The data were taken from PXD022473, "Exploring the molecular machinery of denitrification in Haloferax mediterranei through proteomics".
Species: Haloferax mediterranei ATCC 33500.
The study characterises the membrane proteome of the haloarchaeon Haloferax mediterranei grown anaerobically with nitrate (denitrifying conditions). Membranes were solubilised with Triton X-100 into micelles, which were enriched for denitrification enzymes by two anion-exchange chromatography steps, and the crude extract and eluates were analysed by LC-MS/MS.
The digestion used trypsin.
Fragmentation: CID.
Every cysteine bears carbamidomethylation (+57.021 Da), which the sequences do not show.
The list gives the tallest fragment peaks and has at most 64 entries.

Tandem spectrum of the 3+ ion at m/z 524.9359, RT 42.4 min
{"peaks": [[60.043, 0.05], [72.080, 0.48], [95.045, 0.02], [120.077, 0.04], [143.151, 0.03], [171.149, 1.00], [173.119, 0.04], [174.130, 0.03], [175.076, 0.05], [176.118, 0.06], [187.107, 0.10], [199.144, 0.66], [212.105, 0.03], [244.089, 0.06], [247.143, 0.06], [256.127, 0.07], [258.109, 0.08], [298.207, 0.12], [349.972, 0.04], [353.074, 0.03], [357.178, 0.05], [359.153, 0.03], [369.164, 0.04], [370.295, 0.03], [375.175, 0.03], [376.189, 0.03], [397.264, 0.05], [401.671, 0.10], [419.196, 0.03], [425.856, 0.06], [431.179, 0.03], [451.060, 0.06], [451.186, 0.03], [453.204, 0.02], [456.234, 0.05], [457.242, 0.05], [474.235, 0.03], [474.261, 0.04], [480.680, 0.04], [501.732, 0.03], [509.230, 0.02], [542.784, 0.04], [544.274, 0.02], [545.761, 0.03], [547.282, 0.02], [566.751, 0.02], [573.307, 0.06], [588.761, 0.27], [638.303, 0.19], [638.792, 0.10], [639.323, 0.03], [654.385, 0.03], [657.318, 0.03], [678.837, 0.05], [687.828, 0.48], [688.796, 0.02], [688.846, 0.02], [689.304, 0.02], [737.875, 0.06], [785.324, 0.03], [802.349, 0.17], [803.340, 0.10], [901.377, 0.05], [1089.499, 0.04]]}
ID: VVVVSSTVPDHYDR (confidence 99%)
Mods: none
Calculated mass: 1571.7944 Da
Precursor error: -5.4 ppm
Explained intensity: 66%
Backbone bonds with an ion: 7 of 13
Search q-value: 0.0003
Protein match: Carboxypeptidase Q (iap, I3R2R8)
Residues: 113-126
Taxon: Haloferax mediterranei
Precursor neutral mass: 1571.786 Da
Fragment matches:
171.149,a2
199.144,b2
687.828,y12++
72.080,immonium V
588.761,y10++
638.303,y11++
802.349,y6
298.207,b3
187.107,int(VS)
401.671,y6++
60.043,immonium S
678.837,y12-H2O++
1089.499,y9
501.732,y8++
785.324,y6-NH3
654.385,b7-H2O
453.204,y3